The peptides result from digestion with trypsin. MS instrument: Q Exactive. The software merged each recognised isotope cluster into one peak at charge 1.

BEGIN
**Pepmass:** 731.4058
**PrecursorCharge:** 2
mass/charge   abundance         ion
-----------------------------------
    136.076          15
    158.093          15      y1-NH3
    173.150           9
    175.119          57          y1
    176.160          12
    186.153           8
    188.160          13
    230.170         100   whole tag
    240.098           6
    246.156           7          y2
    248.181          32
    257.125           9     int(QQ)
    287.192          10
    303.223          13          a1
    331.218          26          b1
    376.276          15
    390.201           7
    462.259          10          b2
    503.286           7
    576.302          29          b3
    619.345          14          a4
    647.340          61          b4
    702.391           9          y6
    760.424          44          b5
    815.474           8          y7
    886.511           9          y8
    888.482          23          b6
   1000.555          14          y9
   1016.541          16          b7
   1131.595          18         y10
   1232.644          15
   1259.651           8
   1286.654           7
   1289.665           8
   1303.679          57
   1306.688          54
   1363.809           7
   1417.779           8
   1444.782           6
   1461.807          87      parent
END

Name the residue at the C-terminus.
R (arginine).

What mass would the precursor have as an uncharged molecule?
Take the m/z, subtract 1.00728, multiply what remains by 2, and you get 1460.797 Da.

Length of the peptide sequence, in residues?
Residue count: 11.

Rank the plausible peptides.
[+229.1629]-TMNAIQQVTAR
Probability: 0.99